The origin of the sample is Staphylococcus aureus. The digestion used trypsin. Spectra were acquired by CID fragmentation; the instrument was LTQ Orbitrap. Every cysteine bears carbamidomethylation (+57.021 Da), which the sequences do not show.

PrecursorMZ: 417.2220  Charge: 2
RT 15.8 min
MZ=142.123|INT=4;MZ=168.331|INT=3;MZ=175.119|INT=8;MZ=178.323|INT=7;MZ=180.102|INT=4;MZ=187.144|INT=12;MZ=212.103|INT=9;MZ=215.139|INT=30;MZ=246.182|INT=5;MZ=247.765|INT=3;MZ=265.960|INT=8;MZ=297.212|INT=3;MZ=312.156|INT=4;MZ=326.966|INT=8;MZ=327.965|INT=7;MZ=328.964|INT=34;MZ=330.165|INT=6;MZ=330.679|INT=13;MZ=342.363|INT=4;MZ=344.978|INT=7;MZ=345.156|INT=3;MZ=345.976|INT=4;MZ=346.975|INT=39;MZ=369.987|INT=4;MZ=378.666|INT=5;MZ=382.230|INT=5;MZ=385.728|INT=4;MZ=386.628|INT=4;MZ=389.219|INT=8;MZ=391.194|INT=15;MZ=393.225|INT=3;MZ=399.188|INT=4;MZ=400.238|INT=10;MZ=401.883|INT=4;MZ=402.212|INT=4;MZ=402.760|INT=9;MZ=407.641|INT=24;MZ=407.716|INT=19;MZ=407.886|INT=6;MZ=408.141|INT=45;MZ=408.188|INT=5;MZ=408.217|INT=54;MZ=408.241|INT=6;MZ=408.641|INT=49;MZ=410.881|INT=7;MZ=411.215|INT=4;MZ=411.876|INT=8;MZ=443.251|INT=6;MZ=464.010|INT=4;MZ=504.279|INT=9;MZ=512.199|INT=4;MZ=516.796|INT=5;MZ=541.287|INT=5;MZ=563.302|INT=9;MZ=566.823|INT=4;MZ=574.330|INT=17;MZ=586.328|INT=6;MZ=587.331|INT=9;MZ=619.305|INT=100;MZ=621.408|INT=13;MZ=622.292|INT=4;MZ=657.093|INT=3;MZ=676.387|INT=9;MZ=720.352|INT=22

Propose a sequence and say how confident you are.
1. ITDLTDR 98%

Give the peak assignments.
| m/z | ion |
|---|---|
| 619.305 | y5 |
| 408.217 | precursor-18^2 |
| 215.139 | b2 |
| 720.352 | y6 |
| 391.194 | y3 |
| 187.144 | a2 |
| 504.279 | y4 |
| 175.119 | y1 |
| 443.251 | b4 |
| 330.165 | b3 |
| 312.156 | b3-18 |